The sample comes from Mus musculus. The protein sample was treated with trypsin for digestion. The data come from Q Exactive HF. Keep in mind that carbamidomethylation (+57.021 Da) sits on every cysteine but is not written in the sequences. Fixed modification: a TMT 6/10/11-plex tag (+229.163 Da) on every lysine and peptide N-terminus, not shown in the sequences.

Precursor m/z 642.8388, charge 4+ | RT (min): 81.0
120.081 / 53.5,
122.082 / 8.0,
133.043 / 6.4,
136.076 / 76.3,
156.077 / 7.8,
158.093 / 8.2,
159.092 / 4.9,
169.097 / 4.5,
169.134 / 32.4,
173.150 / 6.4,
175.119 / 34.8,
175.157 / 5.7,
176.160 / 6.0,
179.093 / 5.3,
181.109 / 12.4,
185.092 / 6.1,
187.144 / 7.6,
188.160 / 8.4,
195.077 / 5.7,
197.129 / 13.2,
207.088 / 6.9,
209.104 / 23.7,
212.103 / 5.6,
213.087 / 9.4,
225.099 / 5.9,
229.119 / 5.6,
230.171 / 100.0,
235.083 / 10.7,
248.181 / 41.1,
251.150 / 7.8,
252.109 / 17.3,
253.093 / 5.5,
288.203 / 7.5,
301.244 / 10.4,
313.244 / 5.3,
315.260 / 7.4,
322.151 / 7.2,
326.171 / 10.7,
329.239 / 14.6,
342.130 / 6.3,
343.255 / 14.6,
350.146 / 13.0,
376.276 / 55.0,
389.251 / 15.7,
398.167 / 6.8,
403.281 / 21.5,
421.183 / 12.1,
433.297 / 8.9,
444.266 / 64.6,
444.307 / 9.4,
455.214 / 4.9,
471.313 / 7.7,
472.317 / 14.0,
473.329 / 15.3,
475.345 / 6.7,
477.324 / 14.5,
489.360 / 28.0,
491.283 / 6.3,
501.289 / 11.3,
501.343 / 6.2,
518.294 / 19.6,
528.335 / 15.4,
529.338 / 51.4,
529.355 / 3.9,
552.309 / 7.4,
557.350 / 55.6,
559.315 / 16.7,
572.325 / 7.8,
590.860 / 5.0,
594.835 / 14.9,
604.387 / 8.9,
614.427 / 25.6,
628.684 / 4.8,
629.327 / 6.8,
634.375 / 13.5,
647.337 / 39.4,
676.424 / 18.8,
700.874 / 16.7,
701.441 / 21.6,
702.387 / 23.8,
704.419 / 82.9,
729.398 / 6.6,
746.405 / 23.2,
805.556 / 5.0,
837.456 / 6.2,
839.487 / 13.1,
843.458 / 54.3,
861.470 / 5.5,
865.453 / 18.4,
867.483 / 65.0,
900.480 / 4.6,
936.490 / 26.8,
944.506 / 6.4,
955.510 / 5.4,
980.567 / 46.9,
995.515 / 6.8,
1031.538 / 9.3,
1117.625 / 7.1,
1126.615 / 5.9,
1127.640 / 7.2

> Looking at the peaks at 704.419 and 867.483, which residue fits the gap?
That is a gap of 163.064, so it matches tyrosine (Y) (residue mass 163.063).

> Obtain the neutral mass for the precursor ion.
Take the m/z, subtract 1.00728, multiply what remains by 4, and you get 2567.326 Da.

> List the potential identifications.
VDLFYLHAPDHSTPVEETLR
How sure: 99%
Lower-ranked matches: n/a

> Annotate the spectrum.
| m/z | ion |
|---|---|
| 120.08 | immonium F |
| 136.08 | immonium Y |
| 158.09 | y1-17 |
| 169.10 | int(AP) |
| 169.13 | int(PV-28) |
| 175.12 | y1 |
| 181.11 | int(HA-28) |
| 185.09 | int(PD-28) |
| 197.13 | int(PV) |
| 207.09 | int(HS-18) |
| 209.10 | int(HA) |
| 213.09 | int(PD) |
| 225.10 | int(HS) |
| 229.12 | int(DL) |
| 230.17 | whole tag |
| 251.15 | int(LH) |
| 253.09 | int(DH) |
| 288.20 | y2 |
| 301.24 | a1 |
| 326.17 | int(PVE) |
| 329.24 | b1 |
| 350.15 | int(PDH) |
| 389.25 | y3 |
| 421.18 | int(HAPD) |
| 444.27 | b2 |
| 455.21 | int(PVEE) |
| 518.29 | y4 |
| 529.36 | a3 |
| 557.35 | b3 |
| 559.32 | b7^2 |
| 594.84 | b8^2 |
| 629.33 | y5-18 |
| 647.34 | y5 |
| 676.42 | a4 |
| 700.87 | b10^2 |
| 704.42 | b4 |
| 746.41 | y6 |
| 839.49 | a5 |
| 843.46 | y7 |
| 867.48 | b5 |
| 944.51 | y8 |
| 980.57 | b6 |
| 1031.54 | y9 |
| 1117.63 | b7 |

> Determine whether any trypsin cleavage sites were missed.
Zero.

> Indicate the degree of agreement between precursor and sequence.
From the calculated m/z, 642.8378, an error of +1.5 ppm follows.